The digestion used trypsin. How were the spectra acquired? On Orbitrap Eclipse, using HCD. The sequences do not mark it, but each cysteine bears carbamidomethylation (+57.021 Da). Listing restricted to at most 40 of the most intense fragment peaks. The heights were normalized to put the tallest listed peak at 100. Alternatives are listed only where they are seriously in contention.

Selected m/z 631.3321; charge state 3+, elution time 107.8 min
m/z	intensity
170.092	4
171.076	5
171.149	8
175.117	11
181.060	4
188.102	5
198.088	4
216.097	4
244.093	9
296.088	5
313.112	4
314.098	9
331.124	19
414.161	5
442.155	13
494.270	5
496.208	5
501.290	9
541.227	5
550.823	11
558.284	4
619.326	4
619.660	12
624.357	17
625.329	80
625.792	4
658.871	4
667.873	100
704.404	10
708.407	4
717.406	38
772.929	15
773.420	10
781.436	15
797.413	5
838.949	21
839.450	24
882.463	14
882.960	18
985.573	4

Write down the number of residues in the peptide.
Peptide length = 16 residues.

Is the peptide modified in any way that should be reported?
No.

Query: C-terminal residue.
It is arginine (R).

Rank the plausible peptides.
- QSDQVSFVSLVEELRR (99%)

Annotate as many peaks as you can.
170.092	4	none
171.076	5	none
171.149	8	none
175.117	11	y(1)
181.060	4	none
188.102	5	a(2)
198.088	4	b(2)-H2O
216.097	4	b(2)
244.093	9	internal DQ
296.088	5	none
313.112	4	b(3)-H2O
314.098	9	b(3)-NH3
331.124	19	b(3)
414.161	5	none
442.155	13	b(4)-NH3
494.270	5	none
496.208	5	none
501.290	9	y(8)++
541.227	5	b(5)-NH3
550.823	11	y(9)++
558.284	4	none
619.326	4	none
619.660	12	none
624.357	17	y(10)++
625.329	80	p-H2O+++
625.792	4	none
658.871	4	y(11)-H2O++
667.873	100	y(11)++
704.404	10	none
708.407	4	y(12)-H2O++
717.406	38	y(12)++
772.929	15	y(13)-NH3++
773.420	10	none
781.436	15	y(13)++
797.413	5	none
838.949	21	y(14)++
839.450	24	y(14)++ isotope
882.463	14	y(15)++
882.960	18	y(15)++ isotope
985.573	4	none

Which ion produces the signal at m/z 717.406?
m/z 717.406 is identified as y(12)++, representing the last 12 residues (VSFVSLVEELRR), charge 2+.

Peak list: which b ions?
b2 and b3.

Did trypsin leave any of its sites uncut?
missed=1; after R15.

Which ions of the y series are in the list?
y1, y8, y9, y10, y11, y12, y13, y14 and y15.